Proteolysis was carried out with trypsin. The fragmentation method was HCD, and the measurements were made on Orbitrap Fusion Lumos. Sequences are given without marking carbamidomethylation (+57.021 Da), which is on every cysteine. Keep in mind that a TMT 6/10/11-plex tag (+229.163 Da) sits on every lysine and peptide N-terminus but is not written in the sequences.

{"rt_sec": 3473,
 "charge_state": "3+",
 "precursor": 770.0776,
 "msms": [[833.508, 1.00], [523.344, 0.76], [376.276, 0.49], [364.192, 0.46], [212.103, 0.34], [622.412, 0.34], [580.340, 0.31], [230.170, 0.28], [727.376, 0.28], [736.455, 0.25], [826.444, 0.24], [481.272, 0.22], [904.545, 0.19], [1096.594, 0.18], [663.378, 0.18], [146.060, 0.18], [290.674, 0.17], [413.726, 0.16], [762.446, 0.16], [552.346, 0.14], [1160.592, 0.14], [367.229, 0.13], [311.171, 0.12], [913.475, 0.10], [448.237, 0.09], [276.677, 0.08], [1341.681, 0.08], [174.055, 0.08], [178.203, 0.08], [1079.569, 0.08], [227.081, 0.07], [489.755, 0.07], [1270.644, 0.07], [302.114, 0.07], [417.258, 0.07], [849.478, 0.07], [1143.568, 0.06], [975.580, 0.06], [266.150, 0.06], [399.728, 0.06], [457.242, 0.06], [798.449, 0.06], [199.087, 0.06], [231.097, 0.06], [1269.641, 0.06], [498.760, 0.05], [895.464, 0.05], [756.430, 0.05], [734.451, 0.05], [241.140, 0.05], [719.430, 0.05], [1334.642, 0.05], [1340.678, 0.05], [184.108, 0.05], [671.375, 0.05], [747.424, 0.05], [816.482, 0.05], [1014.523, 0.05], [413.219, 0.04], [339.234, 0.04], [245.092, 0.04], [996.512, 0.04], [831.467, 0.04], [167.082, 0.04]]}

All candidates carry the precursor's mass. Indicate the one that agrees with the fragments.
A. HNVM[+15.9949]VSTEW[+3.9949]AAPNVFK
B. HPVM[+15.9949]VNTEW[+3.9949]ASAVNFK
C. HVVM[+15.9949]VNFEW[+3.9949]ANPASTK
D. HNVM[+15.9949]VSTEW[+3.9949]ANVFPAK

Option A: HNVM[+15.9949]VSTEW[+3.9949]AAPNVFK. Looking at matched b and y ions, we get 21 for A, 4 for B, 2 for C and 16 for D.

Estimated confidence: 90%
Fragment assignments: 376.28 -> y1, 523.34 -> y2, 622.41 -> y3, 736.46 -> y4, 833.51 -> y5, 417.26 -> y5^2+, 904.55 -> y6, 975.58 -> y7, 367.23 -> b1, 481.27 -> b2, 241.14 -> b2^2+, 580.34 -> b3, 290.67 -> b3^2+, 727.38 -> b4, 364.19 -> b4^2+, 826.44 -> b5, 413.73 -> b5^2+, 913.48 -> b6, 457.24 -> b6^2+, 1014.52 -> b7, 1143.57 -> b8, 719.43 -> y4-NH3, 816.48 -> y5-NH3, 663.38 -> b4-CH4SO, 762.45 -> b5-CH4SO, 849.48 -> b6-CH4SO, 895.46 -> b6-H2O, 448.24 -> b6-H2O^2+, 996.51 -> b7-H2O, 498.76 -> b7-H2O^2+, 1079.57 -> b8-CH4SO, 1269.64 -> b9-CH4SO, 1340.68 -> b10-CH4SO, 339.23 -> a1, 552.35 -> a3, 798.45 -> a5, 184.11 -> int. PN-CO, 212.10 -> int. PN, 231.10 -> int. TE, 311.17 -> int. PNV, 230.17 -> whole tag, 1270.64 -> b9-CH4SO 13C